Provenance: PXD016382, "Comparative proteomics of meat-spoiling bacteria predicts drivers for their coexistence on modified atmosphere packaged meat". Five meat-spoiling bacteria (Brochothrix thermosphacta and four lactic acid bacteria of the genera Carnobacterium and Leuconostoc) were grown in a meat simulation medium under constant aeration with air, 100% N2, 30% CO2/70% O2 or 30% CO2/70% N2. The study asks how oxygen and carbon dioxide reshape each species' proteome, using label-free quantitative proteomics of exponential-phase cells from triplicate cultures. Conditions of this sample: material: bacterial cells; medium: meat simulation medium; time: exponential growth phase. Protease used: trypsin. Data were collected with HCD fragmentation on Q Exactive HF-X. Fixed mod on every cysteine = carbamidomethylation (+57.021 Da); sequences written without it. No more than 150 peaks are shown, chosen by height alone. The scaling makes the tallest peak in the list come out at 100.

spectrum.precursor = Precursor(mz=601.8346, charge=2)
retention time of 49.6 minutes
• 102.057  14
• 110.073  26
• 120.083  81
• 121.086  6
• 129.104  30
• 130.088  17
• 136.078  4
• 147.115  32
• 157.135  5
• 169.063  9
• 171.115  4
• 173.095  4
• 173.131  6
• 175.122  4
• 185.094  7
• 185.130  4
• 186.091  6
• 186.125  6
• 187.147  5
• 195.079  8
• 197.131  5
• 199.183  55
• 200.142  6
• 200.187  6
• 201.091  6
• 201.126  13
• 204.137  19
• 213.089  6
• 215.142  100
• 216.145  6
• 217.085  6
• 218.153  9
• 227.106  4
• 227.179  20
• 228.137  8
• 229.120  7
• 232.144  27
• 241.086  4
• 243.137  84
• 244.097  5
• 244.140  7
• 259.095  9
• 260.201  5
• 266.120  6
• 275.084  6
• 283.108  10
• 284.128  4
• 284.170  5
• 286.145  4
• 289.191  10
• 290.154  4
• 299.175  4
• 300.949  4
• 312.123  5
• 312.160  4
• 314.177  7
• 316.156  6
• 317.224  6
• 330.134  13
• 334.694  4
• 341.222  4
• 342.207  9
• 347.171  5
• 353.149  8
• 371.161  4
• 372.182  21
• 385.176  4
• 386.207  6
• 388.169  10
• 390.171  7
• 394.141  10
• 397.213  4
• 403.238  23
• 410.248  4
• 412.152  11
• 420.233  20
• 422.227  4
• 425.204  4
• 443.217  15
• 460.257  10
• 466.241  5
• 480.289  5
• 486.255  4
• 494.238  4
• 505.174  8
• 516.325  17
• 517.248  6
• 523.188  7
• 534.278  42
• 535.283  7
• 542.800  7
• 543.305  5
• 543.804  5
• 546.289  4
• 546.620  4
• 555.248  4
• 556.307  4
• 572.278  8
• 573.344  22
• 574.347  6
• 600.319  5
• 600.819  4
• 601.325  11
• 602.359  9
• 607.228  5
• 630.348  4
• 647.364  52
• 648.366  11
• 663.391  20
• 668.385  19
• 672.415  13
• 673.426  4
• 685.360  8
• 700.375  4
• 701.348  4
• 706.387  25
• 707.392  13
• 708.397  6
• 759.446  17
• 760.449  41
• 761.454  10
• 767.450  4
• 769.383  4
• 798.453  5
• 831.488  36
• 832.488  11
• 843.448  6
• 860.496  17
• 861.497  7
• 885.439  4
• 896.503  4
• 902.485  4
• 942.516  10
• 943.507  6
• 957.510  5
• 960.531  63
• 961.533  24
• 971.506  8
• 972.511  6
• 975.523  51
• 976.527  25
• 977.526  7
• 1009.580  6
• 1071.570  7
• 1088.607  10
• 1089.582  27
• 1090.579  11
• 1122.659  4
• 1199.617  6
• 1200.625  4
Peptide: IEEALLNCLK
Match confidence: 99%
Modified residues: only the fixed ones
Chemical formula: C52H91N13O17S
Calculated mass: 1201.6377 Da
Precursor mass error: +14.1 ppm
Explained intensity: 42%
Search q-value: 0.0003
From protein: Mga helix-turn-helix domain-containing protein (CKN69_06380, A0A2R8A2X8)
Residues: 481-490
Observed mass: 1201.655 Da
Stretches of unproven order: none
Fragment assignments: 215.142 is a2+, 243.137 is b2+, 960.531 is y8+, 647.364 is y5+, 534.278 is y4+, 760.449 is y6+, 831.488 is y7+, 147.115 is y1+, 129.104 is y1-H2O+, 1089.582 is y9+, 961.533 is y8+ iso1, 372.182 is b3+, 420.233 is y3+, 130.088 is y1-NH3+, 443.217 is b4+, 102.057 is immonium E, 330.134 is int EEA, 832.488 is y7+ iso1, 1090.579 is y9+ iso1, 648.366 is y5+ iso1, 761.454 is y6+ iso1, 388.169 is int LNC, 942.516 is y8-H2O+, 1071.570 is y9-H2O+, 535.283 is y4+ iso1, 314.177 is int EAL, 244.140 is b2+ iso1, 517.248 is y4-NH3+, 943.507 is y8-NH3+, 216.145 is a2+ iso1, 260.201 is y2+, 312.123 is int EEA-H2O, 341.222 is int LLN, 556.307 is b5+
Looks chimeric with: ILDTSVIIDGR (2+, m/z 601.35): 175.122 is y1+, 227.179 is b2+, 232.144 is y2+, 342.207 is b3+, 347.171 is y3+, 460.257 is y4+, 573.344 is y5+, 672.415 is y6+, 759.446 is y7+, 860.496 is y8+, 975.523 is y9+, 1088.607 is y10+